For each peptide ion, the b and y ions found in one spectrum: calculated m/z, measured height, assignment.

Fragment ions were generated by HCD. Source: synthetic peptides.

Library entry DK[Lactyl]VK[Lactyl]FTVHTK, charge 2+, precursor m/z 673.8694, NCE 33
* 147.113 -> 16 (y1)
* 248.160 -> 15 (y2)
* 316.150 -> 100 (b2)
* 385.219 -> 42 (y3)
* 415.219 -> 34 (b3)
* 466.764 -> 3 (y7^2)
* 484.288 -> 13 (y4)
* 516.298 -> 5 (y8^2)
* 585.336 -> 22 (y5)
* 615.335 -> 6 (b4)
* 732.404 -> 49 (y6)
* 932.520 -> 66 (y7)
* 1031.588 -> 52 (y8)

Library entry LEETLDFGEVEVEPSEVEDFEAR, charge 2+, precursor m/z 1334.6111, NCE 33
* 175.119 -> 31 (y1)
* 243.134 -> 22 (b2)
* 246.156 -> 11 (y2)
* 473.224 -> 7 (b4)
* 522.267 -> 39 (y4)
* 637.294 -> 8 (y5)
* 766.337 -> 9 (y6)
* 865.405 -> 8 (y7)
* 1178.532 -> 100 (y10)
* 1307.575 -> 36 (y11)
* 1406.643 -> 33 (y12)
* 1535.686 -> 30 (y13)
* 1820.818 -> 19 (y16)

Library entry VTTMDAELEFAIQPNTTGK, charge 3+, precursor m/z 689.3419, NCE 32
* 147.113 -> 14 (y1)
* 201.123 -> 32 (b2)
* 204.134 -> 1 (y2)
* 305.182 -> 14 (y3)
* 309.166 -> 8 (y6^2)
* 406.230 -> 8 (y4)
* 538.790 -> 2 (y10^2)
* 548.238 -> 6 (b5)
* 617.325 -> 100 (y6)
* 659.854 -> 3 (y12^2)
* 745.384 -> 19 (y7)
* 748.318 -> 8 (b7)
* 858.468 -> 29 (y8)
* 861.402 -> 4 (b8)
* 929.505 -> 15 (y9)
* 933.451 -> 2 (y17^2)
* 990.445 -> 8 (b9)
* 1076.573 -> 9 (y10)
* 1137.513 -> 2 (b10)
* 1208.550 -> 15 (b11)
* 1318.700 -> 1 (y12)
* 1449.693 -> 1 (b13)

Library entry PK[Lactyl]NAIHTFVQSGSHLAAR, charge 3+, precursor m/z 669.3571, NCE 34
* 175.119 -> 100 (y1)
* 246.156 -> 10 (y2)
* 284.172 -> 13 (y5^2)
* 298.176 -> 38 (b2)
* 317.193 -> 19 (y3)
* 367.203 -> 31 (b6^2)
* 412.219 -> 13 (b3)
* 417.727 -> 42 (b7^2)
* 430.277 -> 12 (y4)
* 483.256 -> 44 (b4)
* 596.340 -> 32 (b5)
* 637.336 -> 16 (y12^2)
* 654.368 -> 12 (y6)
* 711.390 -> 28 (y7)
* 798.422 -> 82 (y8)
* 926.480 -> 64 (y9)
* 1025.549 -> 45 (y10)
* 1172.617 -> 21 (y11)
* 1273.665 -> 19 (y12)

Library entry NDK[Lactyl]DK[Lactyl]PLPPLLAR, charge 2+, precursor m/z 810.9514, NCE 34
* 175.119 -> 9 (y1)
* 230.077 -> 3 (b2)
* 246.156 -> 4 (y2)
* 333.719 -> 2 (y6^2)
* 359.240 -> 3 (y3)
* 430.193 -> 22 (b3)
* 472.324 -> 1 (y4)
* 538.845 -> 1 (y9^2)
* 545.220 -> 10 (b4)
* 569.377 -> 6 (y5)
* 666.430 -> 53 (y6)
* 745.336 -> 5 (b5)
* 779.514 -> 5 (y7)
* 842.389 -> 1 (b6)
* 876.567 -> 100 (y8)
* 955.473 -> 1 (b7)
* 1076.683 -> 15 (y9)
* 1191.710 -> 17 (y10)
* 1391.826 -> 1 (y11)

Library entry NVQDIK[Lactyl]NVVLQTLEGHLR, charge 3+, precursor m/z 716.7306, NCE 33
* 175.119 -> 19 (y1)
* 214.119 -> 43 (b2)
* 288.203 -> 7 (y2)
* 342.177 -> 11 (b3)
* 362.709 -> 2 (y6^2)
* 425.262 -> 6 (y3)
* 442.727 -> 3 (b7^2)
* 457.204 -> 14 (b4)
* 482.283 -> 36 (y4)
* 533.804 -> 6 (y9^2)
* 570.288 -> 5 (b5)
* 583.338 -> 5 (y10^2)
* 611.326 -> 31 (y5)
* 632.872 -> 3 (y11^2)
* 689.894 -> 4 (y12^2)
* 724.410 -> 35 (y6)
* 770.404 -> 13 (b6)
* 789.952 -> 9 (y13^2)
* 825.458 -> 63 (y7)
* 884.447 -> 9 (b7)
* 904.007 -> 6 (y15^2)
* 953.516 -> 70 (y8)
* 968.037 -> 6 (y16^2)
* 983.516 -> 8 (b8)
* 1066.600 -> 100 (y9)
* 1082.584 -> 2 (b9)
* 1165.669 -> 74 (y10)
* 1264.737 -> 21 (y11)
* 1378.780 -> 36 (y12)
* 1578.896 -> 6 (y13)

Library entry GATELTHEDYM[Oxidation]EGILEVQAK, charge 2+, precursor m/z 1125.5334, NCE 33
* 147.113 -> 39 (y1)
* 218.150 -> 96 (y2)
* 230.114 -> 29 (b3)
* 346.208 -> 77 (y3)
* 359.156 -> 31 (b4)
* 445.277 -> 100 (y4)
* 573.288 -> 16 (b6)
* 574.320 -> 71 (y5)
* 687.404 -> 46 (y6)
* 710.347 -> 46 (b7)
* 725.793 -> 46 (b13^2)
* 839.389 -> 64 (b8)
* 839.393 -> 64 (y14^2)
* 857.509 -> 29 (y8)
* 954.416 -> 74 (b9)
* 1117.480 -> 51 (b10)
* 1450.579 -> 38 (b13)
* 1563.663 -> 19 (b14)
* 1677.779 -> 21 (y14)